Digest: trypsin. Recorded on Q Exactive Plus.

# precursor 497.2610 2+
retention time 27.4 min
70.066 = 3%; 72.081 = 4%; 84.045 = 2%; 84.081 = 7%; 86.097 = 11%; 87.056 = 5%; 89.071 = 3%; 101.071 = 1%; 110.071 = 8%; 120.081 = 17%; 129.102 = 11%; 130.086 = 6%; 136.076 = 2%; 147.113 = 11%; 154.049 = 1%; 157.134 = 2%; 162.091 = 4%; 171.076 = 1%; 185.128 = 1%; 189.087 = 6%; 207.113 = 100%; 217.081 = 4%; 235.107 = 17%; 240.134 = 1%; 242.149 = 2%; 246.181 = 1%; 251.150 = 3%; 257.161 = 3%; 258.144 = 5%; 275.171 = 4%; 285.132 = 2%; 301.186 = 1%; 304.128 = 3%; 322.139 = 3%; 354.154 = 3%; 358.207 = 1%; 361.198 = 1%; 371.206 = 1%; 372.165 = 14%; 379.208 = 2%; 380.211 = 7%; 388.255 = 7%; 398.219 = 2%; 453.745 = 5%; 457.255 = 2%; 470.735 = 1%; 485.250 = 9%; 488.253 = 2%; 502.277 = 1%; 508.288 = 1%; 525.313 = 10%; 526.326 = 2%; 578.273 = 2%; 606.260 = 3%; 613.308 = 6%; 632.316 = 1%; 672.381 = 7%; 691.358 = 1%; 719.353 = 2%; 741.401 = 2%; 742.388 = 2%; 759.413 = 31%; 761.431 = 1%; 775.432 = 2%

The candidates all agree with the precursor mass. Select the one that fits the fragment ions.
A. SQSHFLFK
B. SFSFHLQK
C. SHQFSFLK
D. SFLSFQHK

SFSFHLQK, choice B.

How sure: near certain, 99%
Peak labels: imm(Q-NH3) 84.05, imm(K-NH3) 84.08, imm(L/I) 86.10, imm(Q) 101.07, imm(H) 110.07, imm(F) 120.08, y1-H2O+ 129.10, y1-NH3+ 130.09, y1+ 147.11, a2+ 207.11, b2+ 235.11, int. LQ 242.15, int. HL 251.15, y2-H2O+ 257.16, y2-NH3+ 258.14, y2+ 275.17, int. FH 285.13, b3-H2O+ 304.13, b3+ 322.14, int. SFH-H2O 354.15, y6-H2O++ 371.21, int. SFH 372.17, int. HLQ 379.21, y6++ 380.21, y3+ 388.26, int. FHL 398.22, y7++ 453.75, int. SFHL 485.25, precursor-H2O++ 488.25, y4-NH3+ 508.29, y4+ 525.31, a5+ 578.27, b5+ 606.26, y5+ 672.38, a6+ 691.36, b6+ 719.35, y6-H2O+ 741.40, y6-NH3+ 742.39, y6+ 759.41